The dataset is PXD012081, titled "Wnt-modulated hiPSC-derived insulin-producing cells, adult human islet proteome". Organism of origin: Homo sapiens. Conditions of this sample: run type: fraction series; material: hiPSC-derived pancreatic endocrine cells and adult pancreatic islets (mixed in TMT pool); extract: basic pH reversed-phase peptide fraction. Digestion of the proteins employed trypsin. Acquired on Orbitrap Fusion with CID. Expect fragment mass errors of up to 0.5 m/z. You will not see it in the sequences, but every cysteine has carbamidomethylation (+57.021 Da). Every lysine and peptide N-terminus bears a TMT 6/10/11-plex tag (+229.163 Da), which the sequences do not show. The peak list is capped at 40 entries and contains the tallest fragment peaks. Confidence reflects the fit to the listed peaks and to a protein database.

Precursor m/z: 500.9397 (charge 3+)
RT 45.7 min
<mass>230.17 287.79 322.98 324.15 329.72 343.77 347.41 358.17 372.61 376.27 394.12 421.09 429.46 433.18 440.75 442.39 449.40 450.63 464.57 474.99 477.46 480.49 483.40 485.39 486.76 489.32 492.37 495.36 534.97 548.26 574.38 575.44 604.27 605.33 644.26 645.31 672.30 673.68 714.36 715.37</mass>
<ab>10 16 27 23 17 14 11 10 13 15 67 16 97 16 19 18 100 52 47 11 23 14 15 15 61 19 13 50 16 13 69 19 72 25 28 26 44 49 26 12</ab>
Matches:
1. CVDWHPTK | highly likely
Mods: only the fixed ones
Organism: Homo sapiens
Order not shown by the fragments: C1-V2, W4-H5
Labelled peaks:
y_1 +K	376.27
y_2 +T	477.46
y_3 +P	574.38
y_3²⁺	287.79
y_5²⁺ +WH	449.40
b_2 +CV	489.32
b_3 +D	604.27
b_5²⁺ +WH	464.57
parent-H2O³⁺	495.36
y_3 iso1	575.44
b_3 iso1	605.33